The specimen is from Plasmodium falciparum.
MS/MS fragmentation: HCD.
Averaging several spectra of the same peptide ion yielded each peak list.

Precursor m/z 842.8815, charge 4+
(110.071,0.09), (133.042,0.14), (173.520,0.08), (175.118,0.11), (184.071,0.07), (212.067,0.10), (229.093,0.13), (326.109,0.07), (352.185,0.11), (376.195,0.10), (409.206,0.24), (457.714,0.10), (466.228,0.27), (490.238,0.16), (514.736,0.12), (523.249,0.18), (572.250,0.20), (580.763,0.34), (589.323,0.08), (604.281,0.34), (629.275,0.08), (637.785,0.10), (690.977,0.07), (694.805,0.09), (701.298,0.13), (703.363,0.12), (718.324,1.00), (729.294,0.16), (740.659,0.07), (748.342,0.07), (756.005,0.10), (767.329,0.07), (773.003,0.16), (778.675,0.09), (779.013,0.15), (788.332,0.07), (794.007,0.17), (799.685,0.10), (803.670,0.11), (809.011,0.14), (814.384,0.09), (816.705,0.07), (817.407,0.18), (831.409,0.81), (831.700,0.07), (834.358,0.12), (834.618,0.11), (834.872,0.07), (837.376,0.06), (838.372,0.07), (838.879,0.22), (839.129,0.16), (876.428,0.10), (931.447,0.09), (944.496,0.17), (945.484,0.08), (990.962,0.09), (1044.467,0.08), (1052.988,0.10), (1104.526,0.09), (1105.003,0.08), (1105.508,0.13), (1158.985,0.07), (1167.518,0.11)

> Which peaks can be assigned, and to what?
C(cam) immonium at 133.04; y1 at 175.12; internal NN at 229.09; b5^2+ at 352.19; y3 at 376.20; b6^2+ at 409.21; b7-NH3^2+ at 457.71; b7^2+ at 466.23; y4 at 490.24; b8-NH3^2+ at 514.74; b8^2+ at 523.25; b9-NH3^2+ at 572.25; b9^2+ at 580.76; b4 at 589.32; y5 at 604.28; b10-NH3^2+ at 629.28; b10^2+ at 637.79; b11^2+ at 694.81; y6-NH3 at 701.30; b5 at 703.36; y6 at 718.32; b18^3+ at 809.01; y7-NH3 at 814.38; b6 at 817.41; y7 at 831.41; y13^2+ at 876.43; b7 at 931.45; y8 at 944.50; y8 13C at 945.48; y15^2+ at 990.96; b16-NH3^2+ at 1044.47; b16^2+ at 1052.99; y9 at 1104.53; y17^2+ at 1105.00; y17^2+ 13C at 1105.51

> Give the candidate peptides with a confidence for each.
(+144.10)-RSSNNNNNDNNNDK(+144.10)TNC(+57.02)C(+57.02)IINNNSNR - 99%

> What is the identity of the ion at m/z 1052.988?
At m/z 1052.988 the ion is b16^2+, which denotes the first 16 residues (RSSNNNNNDNNNDKTN), charge 2+.

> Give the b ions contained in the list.
b4, b5, b6, b7, b8, b9, b10, b11, b16 and b18.

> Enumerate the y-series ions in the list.
y1, y3, y4, y5, y6, y7, y8, y9, y13, y15 and y17.